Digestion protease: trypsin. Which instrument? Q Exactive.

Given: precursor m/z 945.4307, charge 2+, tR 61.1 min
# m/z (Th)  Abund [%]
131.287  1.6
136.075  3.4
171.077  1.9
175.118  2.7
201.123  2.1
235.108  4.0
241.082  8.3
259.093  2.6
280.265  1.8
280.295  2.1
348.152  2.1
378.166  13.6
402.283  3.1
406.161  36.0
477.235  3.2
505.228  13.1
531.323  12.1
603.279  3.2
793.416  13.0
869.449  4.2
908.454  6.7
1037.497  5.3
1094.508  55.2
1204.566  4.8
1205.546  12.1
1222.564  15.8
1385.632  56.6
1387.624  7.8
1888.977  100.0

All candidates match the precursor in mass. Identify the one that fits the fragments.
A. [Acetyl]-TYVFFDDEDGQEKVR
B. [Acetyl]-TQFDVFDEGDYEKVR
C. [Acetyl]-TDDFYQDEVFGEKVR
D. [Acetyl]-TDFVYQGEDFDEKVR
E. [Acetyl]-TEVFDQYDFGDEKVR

Result: D, [Acetyl]-TDFVYQGEDFDEKVR. A count of matched b and y ions gives 3 for A, 3 for B, 4 for C, 12 for D and 3 for E.

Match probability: 99%
Interpreted peaks:
ion	m/z
y11+	1385.632
y9+	1094.508
b3+	406.161
y10+	1222.564
a3+	378.166
b4+	505.228
y6+	793.416
y10-NH3+	1205.546
y4+	531.323
b2-H2O+	241.082
y7+	908.454
y8+	1037.497
y10-H2O+	1204.566
imm Y	136.075
a4+	477.235
y10-NH3++	603.279
y3+	402.283
y1+	175.118
b2+	259.093